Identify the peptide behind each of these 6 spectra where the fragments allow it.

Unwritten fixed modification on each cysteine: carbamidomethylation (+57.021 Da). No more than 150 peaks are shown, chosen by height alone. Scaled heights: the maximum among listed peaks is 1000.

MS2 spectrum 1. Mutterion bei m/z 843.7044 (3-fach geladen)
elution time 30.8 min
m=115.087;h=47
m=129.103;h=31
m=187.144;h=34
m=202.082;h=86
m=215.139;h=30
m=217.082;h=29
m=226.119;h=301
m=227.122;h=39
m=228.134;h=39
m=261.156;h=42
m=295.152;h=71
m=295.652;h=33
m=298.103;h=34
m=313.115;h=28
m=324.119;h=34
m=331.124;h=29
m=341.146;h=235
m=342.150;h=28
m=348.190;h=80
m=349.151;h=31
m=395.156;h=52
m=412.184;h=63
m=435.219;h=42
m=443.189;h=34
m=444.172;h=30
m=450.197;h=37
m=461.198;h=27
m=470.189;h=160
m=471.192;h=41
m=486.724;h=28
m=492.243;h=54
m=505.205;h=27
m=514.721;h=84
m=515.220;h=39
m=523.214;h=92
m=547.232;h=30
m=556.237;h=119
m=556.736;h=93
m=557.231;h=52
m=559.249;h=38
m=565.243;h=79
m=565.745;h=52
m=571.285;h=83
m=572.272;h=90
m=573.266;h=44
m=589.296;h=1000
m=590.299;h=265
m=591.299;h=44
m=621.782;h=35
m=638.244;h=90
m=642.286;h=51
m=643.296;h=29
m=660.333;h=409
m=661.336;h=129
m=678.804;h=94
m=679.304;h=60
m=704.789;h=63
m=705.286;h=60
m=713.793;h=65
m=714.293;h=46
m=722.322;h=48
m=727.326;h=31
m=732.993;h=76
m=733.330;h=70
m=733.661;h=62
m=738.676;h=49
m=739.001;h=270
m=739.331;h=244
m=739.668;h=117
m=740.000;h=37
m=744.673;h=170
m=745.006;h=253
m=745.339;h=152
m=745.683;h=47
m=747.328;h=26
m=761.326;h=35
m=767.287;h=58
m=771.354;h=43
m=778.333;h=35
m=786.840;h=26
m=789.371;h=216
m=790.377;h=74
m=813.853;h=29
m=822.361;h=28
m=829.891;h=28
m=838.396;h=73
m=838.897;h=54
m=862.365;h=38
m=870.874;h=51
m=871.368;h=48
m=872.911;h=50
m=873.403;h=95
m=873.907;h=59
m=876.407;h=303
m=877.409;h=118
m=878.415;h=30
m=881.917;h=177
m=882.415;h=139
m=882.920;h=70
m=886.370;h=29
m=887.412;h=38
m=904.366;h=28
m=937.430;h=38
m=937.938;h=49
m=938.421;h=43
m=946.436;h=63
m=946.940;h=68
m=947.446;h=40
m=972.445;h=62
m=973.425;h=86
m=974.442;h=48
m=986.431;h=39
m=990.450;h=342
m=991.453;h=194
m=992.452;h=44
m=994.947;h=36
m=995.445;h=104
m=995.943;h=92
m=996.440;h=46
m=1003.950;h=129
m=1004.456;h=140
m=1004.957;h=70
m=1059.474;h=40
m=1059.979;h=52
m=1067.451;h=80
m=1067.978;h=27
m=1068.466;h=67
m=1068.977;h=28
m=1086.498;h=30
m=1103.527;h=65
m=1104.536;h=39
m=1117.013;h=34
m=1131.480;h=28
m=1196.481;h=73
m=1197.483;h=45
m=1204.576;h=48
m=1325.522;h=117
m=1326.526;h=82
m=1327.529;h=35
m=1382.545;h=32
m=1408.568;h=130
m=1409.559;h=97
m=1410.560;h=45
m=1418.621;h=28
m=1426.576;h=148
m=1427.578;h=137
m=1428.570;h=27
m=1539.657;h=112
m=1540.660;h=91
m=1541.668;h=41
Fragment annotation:
y2+: 261.156
y3+: 348.190
y4+: 435.219
y5+: 492.243
y6+: 589.296
y6++: 295.152
y7+: 660.333
y8+: 789.371
y9+: 876.407
y10+: 990.450
y11+: 1103.527
y12+: 1204.576
y16++: 838.396
y17++: 881.917
y18++: 946.436
y19++: 1003.950
y20++: 1067.978
y21+++: 744.673
b3+: 298.103
b4+: 395.156
b5+: 523.214
b6+: 638.244
b7+: 767.287
b10+: 1067.451
b11+: 1196.481
b12+: 1325.522
b13+: 1426.576
b13++: 713.793
b14+: 1539.657
b16++: 870.874
y1-H2O+: 129.103
y6-H2O+: 571.285
y6-NH3+: 572.272
y8-H2O+: 771.354
y10-H2O+: 972.445
y10-NH3+: 973.425
y10-H2O++: 486.724
y11-NH3+: 1086.498
y16-NH3++: 829.891
y17-H2O++: 872.911
y17-NH3++: 873.403
y18-H2O++: 937.430
y18-NH3++: 937.938
y19-H2O++: 994.947
y19-NH3++: 995.445
y20-NH3++: 1059.474
b5-H2O+: 505.205
b13-H2O+: 1408.568
b13-H2O++: 704.789
b14-H2O++: 761.326
b16-NH3++: 862.365
int. TL-CO: 187.144
int. NS: 202.082
int. TL: 215.139
int. ES: 217.082
int. PQ: 226.119
int. LN: 228.134
int. NSE-H2O: 313.115
int. NSE: 331.124
int. PQD: 341.146
int. GEPQ: 412.184
int. PGSSN: 443.189
int. EPQD: 470.189
int. PQ isotope: 227.122
y6++ isotope: 295.652
int. PQD isotope: 342.150
int. EPQD isotope: 471.192
y6+ isotope: 590.299
y6+ 2nd isotope: 591.299
y7+ isotope: 661.336
b13-H2O++ isotope: 705.286
b13++ isotope: 714.293
y21+++ isotope: 745.006
y21+++ 2nd isotope: 745.339
y8+ isotope: 790.377
y16++ isotope: 838.897
b16++ isotope: 871.368
y17-NH3++ isotope: 873.907
y9+ isotope: 877.409
y9+ 2nd isotope: 878.415
y17++ isotope: 882.415
y17++ 2nd isotope: 882.920
y18++ isotope: 946.940
y18++ 2nd isotope: 947.446
y10+ isotope: 991.453
y10+ 2nd isotope: 992.452
y19-NH3++ isotope: 995.943
y19-NH3++ 2nd isotope: 996.440
y19++ isotope: 1004.456
y19++ 2nd isotope: 1004.957
y20-NH3++ isotope: 1059.979
y11+ isotope: 1104.536
b11+ isotope: 1197.483
b12+ isotope: 1326.526
b12+ 2nd isotope: 1327.529
b13-H2O+ isotope: 1409.559
b13-H2O+ 2nd isotope: 1410.560
b13+ isotope: 1427.578
b13+ 2nd isotope: 1428.570
b14+ isotope: 1540.660
b14+ 2nd isotope: 1541.668
Sequence: (pyro)-QGEPQDESGREETLNSEAPGSSNK
Assignment confidence: 99%
Intensity explained: 78%
Backbone bonds with an ion: 19 of 23
Source protein: Orofacial cleft 1 candidate gene 1 protein (OFCC1, Q8IZS5)

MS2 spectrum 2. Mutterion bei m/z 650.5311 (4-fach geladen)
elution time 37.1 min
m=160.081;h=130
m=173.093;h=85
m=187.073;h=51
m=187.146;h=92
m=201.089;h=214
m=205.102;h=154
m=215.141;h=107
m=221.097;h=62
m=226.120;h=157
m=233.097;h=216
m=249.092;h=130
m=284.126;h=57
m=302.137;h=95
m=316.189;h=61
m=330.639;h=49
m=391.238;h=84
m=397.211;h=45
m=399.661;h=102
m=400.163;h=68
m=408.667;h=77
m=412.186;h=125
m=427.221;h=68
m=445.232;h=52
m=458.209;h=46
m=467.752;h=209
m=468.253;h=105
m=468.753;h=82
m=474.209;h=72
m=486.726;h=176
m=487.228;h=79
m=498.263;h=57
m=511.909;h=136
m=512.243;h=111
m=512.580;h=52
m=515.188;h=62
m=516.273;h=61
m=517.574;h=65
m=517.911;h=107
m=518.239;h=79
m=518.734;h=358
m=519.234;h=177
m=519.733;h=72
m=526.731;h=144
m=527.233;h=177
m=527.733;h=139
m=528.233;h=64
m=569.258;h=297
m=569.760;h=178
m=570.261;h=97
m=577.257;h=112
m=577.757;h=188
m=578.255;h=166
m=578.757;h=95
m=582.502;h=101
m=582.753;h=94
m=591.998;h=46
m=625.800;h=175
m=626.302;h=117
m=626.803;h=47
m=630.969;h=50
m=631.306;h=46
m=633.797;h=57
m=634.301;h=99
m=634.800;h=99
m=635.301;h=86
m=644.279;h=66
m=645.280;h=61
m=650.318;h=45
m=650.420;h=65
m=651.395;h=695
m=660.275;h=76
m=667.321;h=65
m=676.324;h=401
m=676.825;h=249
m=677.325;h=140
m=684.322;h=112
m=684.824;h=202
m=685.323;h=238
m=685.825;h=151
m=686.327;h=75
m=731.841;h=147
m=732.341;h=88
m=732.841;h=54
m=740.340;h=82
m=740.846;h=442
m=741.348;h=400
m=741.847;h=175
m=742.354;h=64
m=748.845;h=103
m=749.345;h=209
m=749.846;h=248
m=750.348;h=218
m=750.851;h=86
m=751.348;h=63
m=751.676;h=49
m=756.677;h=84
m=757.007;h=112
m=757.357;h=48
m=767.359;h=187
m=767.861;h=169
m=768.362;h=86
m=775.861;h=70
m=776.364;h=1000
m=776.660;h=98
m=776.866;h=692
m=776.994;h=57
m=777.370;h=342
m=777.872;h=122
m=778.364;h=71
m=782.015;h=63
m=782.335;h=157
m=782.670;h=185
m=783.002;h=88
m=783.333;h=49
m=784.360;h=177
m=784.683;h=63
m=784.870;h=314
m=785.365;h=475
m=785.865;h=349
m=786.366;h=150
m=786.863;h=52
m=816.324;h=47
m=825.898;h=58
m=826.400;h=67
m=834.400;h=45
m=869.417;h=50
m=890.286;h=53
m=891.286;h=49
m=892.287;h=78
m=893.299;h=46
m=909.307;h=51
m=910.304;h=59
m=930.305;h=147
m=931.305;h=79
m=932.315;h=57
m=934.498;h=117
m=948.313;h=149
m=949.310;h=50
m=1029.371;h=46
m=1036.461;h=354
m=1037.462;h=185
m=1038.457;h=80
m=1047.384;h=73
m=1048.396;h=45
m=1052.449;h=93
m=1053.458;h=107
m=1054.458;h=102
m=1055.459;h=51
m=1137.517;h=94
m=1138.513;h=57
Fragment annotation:
y8+: 1036.461
y8++: 518.734
y9+: 1137.517
y9++: 569.258
y10++: 625.800
y11++: 676.324
y12++: 740.846
y13++: 776.364
y13+++: 517.911
y14++: 825.898
y15++: 869.417
y11-H2O++: 667.321
y12-H2O++: 731.841
y13-H2O++: 767.359
b10-CH4SO+: 1055.459
int. AET-H2O: 284.126
int. AET: 302.137
int. TLT: 316.189
int. PQGE: 412.186
int. ETLT: 445.232
y8++ isotope: 519.234
y8++ 2nd isotope: 519.733
y9++ isotope: 569.760
y9++ 2nd isotope: 570.261
y10++ isotope: 626.302
y10++ 2nd isotope: 626.803
y11++ isotope: 676.825
y11++ 2nd isotope: 677.325
y12-H2O++ isotope: 732.341
y12-H2O++ 2nd isotope: 732.841
y12++ isotope: 741.348
y12++ 2nd isotope: 741.847
y12++ 3rd isotope: 742.354
y13-H2O++ isotope: 767.861
y13-H2O++ 2nd isotope: 768.362
y13++ isotope: 776.866
y13++ 2nd isotope: 777.370
y13++ 3rd isotope: 777.872
y14++ isotope: 826.400
y8+ isotope: 1037.462
y8+ 2nd isotope: 1038.457
y9+ isotope: 1138.513
Sequence: (ac)-M(ox)TPQGECSVAETLTPEEEHHMK
Assignment confidence: 90%
Intensity explained: 39%
Backbone bonds with an ion: 8 of 21
Source protein: Rho guanine nucleotide exchange factor 38 (ARHGEF38, Q9NXL2)

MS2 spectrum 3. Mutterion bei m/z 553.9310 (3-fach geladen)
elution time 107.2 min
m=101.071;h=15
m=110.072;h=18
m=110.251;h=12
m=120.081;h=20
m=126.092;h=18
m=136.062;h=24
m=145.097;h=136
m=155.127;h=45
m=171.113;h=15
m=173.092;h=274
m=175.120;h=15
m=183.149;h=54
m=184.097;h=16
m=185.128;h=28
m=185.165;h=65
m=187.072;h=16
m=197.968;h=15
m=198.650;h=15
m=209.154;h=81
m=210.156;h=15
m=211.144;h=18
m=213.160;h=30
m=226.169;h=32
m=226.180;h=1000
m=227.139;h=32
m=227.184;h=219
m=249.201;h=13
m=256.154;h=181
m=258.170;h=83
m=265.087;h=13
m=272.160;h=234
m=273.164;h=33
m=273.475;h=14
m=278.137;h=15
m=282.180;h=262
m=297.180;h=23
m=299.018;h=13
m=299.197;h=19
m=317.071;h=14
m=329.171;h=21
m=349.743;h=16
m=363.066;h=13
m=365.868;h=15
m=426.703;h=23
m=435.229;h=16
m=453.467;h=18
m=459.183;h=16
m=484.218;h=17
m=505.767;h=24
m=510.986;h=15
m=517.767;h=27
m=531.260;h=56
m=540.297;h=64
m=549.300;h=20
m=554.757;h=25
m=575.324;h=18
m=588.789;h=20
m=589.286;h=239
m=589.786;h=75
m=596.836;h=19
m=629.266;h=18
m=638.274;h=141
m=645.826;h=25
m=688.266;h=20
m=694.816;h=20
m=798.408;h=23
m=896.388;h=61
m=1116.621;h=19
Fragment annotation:
y1+: 175.120
y6+: 540.297
y14++: 589.286
b16++: 694.816
immonium Q: 101.071
y14++ isotope: 589.786
Sequence: (carb)-ERGPGPGQGSPGGGPGPR
Assignment confidence: 45%
Could also be: TYAFHNKYLEDMK (5%)

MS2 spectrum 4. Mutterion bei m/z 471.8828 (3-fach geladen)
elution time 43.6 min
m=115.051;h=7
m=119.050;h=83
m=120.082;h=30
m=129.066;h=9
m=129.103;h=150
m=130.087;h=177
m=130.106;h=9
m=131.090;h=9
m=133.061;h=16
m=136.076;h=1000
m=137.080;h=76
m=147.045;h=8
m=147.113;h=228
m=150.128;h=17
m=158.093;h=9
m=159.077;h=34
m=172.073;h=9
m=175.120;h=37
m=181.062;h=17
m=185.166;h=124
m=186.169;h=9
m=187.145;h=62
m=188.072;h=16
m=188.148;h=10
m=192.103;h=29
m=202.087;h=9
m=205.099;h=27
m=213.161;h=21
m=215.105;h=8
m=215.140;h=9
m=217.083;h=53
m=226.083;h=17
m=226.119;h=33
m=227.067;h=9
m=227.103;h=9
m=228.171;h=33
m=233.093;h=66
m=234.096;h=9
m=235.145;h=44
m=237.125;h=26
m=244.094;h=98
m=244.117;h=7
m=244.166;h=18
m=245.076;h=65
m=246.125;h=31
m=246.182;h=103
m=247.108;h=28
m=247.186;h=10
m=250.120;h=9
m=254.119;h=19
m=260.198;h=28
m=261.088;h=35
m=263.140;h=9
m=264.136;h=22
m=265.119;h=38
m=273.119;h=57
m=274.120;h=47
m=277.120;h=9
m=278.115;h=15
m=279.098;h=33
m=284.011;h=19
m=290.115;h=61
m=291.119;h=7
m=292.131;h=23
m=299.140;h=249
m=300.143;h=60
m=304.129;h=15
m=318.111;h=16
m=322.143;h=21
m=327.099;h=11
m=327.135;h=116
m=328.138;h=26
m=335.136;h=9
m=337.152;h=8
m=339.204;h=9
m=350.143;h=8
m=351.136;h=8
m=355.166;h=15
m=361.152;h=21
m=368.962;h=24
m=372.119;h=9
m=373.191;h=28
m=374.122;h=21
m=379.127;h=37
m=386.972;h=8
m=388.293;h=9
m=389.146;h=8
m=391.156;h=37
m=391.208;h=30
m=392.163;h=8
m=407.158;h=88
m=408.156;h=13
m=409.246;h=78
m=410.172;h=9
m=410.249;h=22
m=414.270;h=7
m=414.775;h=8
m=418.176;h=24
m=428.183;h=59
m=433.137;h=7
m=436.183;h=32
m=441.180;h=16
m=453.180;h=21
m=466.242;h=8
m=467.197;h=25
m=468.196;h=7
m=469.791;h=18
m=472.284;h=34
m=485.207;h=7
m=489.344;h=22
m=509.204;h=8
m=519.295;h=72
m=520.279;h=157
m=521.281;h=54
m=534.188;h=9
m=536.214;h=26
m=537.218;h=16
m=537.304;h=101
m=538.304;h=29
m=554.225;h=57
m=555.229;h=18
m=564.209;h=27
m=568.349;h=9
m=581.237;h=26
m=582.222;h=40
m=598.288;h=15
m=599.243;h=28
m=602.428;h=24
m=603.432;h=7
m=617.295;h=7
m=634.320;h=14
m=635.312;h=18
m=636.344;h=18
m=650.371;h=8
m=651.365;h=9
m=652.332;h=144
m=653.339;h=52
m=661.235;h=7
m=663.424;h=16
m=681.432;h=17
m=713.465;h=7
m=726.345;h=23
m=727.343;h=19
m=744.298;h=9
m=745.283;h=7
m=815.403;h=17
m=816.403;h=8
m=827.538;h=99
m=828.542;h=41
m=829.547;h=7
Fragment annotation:
y1+: 147.113
y2+: 246.182
y3+: 409.246
y4+: 537.304
y5+: 652.332
y6+: 815.403
b2+: 327.135
b3+: 428.183
b4+: 485.207
b5+: 599.243
y1-H2O+: 129.103
y1-NH3+: 130.087
y2-H2O+: 228.171
y4-H2O+: 519.295
y4-NH3+: 520.279
y5-H2O+: 634.320
y5-NH3+: 635.312
b3-H2O+: 410.172
b4-H2O+: 467.197
b5-H2O+: 581.237
b5-NH3+: 582.222
b6-H2O+: 744.298
b6-NH3+: 745.283
a2+: 299.140
int. TG: 159.077
int. GN: 172.073
int. YV-CO: 235.145
int. YT-CO: 237.125
int. DQ: 244.094
int. YT-H2O: 247.108
int. NY-CO: 250.120
int. YV: 263.140
int. QY-CO: 264.136
int. YT: 265.119
int. TGN: 273.119
int. NY: 278.115
int. YD: 279.098
int. QY: 292.131
int. YTG-H2O: 304.129
int. YTG: 322.143
int. GNY: 335.136
int. YDQ: 407.158
int. YTGN: 436.183
immonium Y: 136.076
y1-H2O+ isotope: 130.106
y1-NH3+ isotope: 131.090
immonium Y isotope: 137.080
y2+ isotope: 247.186
a2+ isotope: 300.143
b2+ isotope: 328.138
y3+ isotope: 410.249
b4-H2O+ isotope: 468.196
y4-NH3+ isotope: 521.281
y4+ isotope: 538.304
y5+ isotope: 653.339
y6+ isotope: 816.403
Sequence: YYTGNYDQYVK
Assignment confidence: 99%
Intensity explained: 65%
Backbone bonds with an ion: 9 of 10
Source protein: ATP-binding cassette sub-family F member 2 (ABCF2, Q9UG63)

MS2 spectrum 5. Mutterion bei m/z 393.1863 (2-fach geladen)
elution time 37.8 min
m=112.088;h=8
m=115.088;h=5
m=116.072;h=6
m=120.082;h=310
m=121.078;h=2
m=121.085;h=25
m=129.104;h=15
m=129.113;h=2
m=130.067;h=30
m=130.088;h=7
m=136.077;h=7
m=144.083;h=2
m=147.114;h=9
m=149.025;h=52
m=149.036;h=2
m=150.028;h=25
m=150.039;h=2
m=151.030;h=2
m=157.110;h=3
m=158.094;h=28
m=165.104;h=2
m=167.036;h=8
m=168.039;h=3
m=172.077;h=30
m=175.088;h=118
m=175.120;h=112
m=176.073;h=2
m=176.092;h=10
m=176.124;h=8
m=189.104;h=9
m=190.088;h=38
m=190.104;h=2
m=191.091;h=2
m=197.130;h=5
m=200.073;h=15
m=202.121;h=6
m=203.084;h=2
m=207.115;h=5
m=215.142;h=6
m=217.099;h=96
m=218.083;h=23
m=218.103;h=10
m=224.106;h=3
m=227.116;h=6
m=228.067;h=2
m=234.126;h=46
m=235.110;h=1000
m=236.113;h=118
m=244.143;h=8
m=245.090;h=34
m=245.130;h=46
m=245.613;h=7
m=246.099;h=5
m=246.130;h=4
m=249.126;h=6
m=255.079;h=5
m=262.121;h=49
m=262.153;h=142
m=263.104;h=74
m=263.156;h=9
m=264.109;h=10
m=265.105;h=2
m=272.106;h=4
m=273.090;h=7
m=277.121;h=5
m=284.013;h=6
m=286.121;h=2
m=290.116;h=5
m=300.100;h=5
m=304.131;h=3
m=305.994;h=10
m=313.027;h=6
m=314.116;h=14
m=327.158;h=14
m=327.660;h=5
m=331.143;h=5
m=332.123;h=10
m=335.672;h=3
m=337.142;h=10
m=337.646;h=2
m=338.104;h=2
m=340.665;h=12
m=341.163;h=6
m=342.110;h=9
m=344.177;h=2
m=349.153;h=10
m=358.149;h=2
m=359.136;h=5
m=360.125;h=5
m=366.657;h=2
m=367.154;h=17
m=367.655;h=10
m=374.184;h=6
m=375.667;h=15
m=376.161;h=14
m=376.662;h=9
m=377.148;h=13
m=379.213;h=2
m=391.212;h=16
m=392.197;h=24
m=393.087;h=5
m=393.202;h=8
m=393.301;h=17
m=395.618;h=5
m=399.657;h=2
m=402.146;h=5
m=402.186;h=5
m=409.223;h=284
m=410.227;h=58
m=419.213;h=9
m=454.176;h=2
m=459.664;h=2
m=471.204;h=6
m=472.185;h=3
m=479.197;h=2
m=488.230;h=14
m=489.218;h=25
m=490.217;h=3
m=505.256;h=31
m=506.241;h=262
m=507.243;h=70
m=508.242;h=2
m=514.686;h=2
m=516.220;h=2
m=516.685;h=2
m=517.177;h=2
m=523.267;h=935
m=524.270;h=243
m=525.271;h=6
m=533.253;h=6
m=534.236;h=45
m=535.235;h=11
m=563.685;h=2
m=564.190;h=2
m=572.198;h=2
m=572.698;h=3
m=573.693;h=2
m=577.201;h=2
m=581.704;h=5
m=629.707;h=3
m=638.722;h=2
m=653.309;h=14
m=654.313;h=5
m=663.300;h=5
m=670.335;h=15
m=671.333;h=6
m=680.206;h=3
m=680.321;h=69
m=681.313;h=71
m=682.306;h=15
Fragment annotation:
y1+: 175.120
y2+: 262.153
y3+: 409.223
y4+: 523.267
y5+: 670.335
y5++: 335.672
b2+: 263.104
b3+: 377.148
y1-H2O+: 157.110
y1-NH3+: 158.094
y2-H2O+: 244.143
y3-H2O+: 391.212
y4-H2O+: 505.256
y4-NH3+: 506.241
y5-NH3+: 653.309
y5-NH3++: 327.158
b3-H2O+: 359.136
b3-NH3+: 360.125
a2+: 235.110
a3+: 349.153
int. FN-CO: 234.126
int. FN: 262.121
immonium R-NH3: 112.088
immonium F: 120.082
immonium R: 129.113
immonium F isotope: 121.085
y1+ isotope: 176.124
a2+ isotope: 236.113
y2+ isotope: 263.156
b2+ isotope: 264.109
y5-NH3++ isotope: 327.660
y3+ isotope: 410.227
y4-NH3+ isotope: 507.243
y4-NH3+ 2nd isotope: 508.242
y4+ isotope: 524.270
y4+ 2nd isotope: 525.271
y5-NH3+ isotope: 654.313
y5+ isotope: 671.333
Sequence: DFNFSR
Assignment confidence: 99%
Intensity explained: 76%
Backbone bonds with an ion: 5 of 5
Source protein: Lymphoid-specific helicase (HELLS, Q9NRZ9)

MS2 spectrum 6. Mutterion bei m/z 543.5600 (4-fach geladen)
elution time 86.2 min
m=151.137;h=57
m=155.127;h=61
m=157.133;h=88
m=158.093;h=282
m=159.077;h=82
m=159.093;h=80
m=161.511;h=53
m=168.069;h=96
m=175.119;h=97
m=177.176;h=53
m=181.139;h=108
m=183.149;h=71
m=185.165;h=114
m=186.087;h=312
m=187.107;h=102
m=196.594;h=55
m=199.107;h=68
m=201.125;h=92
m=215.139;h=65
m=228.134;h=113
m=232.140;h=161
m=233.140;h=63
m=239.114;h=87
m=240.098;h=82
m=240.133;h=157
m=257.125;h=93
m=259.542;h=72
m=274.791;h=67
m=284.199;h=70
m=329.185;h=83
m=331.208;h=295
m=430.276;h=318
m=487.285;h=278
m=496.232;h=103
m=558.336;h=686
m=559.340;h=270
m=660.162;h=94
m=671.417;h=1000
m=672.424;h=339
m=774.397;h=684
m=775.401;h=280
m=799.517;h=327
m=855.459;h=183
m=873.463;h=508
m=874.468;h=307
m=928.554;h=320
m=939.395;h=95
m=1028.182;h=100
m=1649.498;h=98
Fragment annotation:
y1+: 175.119
y2+: 232.140
y3+: 331.208
y4+: 430.276
y5+: 558.336
y6+: 671.417
y7+: 799.517
y8+: 928.554
b2+: 159.077
b5+: 487.285
b8+: 774.397
b9+: 873.463
y1-NH3+: 158.093
b9-H2O+: 855.459
int. NA: 186.087
int. VT: 201.125
int. IN: 228.134
int. NAA: 257.125
y5+ isotope: 559.340
y6+ isotope: 672.424
b8+ isotope: 775.401
b9+ isotope: 874.468
Sequence: SATKVTADVINAAEKLQVVGR with an M+1 precursor
Assignment confidence: 65%
Could also be: SATKVTADVIN(deam)AAEKLQVVGR (20%)
Source protein: D-3-phosphoglycerate dehydrogenase (PHGDH, O43175)

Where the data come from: The sample originates from Homo sapiens. Enzymatic digestion was performed using trypsin. Note that fragmentation was by HCD.